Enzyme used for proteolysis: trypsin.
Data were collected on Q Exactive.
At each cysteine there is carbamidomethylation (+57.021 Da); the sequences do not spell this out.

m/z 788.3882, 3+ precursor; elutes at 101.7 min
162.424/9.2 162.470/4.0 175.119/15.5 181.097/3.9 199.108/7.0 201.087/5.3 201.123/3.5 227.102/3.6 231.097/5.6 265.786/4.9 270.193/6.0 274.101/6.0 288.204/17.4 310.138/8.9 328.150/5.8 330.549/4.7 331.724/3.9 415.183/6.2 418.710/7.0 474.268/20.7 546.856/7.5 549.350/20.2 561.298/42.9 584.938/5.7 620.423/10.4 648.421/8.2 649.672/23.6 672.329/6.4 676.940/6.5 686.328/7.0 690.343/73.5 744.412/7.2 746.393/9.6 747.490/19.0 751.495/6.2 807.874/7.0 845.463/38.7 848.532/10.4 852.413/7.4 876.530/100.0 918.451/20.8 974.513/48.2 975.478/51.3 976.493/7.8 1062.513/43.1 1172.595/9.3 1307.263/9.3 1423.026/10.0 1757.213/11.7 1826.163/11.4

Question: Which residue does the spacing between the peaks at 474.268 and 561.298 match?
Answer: Difference 87.030, in line with serine (S) (residue mass 87.032).

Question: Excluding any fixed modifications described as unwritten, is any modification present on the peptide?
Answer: Yes. To be listed: phosphorylation on S4.

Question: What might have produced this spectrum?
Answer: RLPS[+79.9663]IVVEPTESGEVESGELR
Conf.: 99%
Competing matches: none found

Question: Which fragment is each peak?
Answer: 876.530 (b8-H3PO4); 690.343 (y6); 975.478 (y9); 974.513 (b8); 1062.513 (y10); 561.298 (y5); 845.463 (b7); 918.451 (y8); 474.268 (y4); 549.350 (b5-H3PO4); 747.490 (b7-H3PO4); 288.204 (y2); 175.119 (y1); 746.393 (b6); 1172.595 (b10); 310.138 (internal EPT-H2O); 648.421 (b6-H3PO4); 199.108 (internal PT); 686.328 (b12-NH3^2+); 672.329 (y6-H2O); 415.183 (internal PTES); 270.193 (b2); 274.101 (internal ESG); 328.150 (internal EPT); 231.097 (internal TE); 181.097 (internal PT-H2O); 227.102 (internal EP)

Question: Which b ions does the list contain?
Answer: b2, b6, b7, b8 and b10.

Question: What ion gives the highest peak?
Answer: Assignment for m/z 876.530: b8-H3PO4, i.e. the first 8 residues (RLPSIVVE), charge 1+ after loss of phosphoric acid.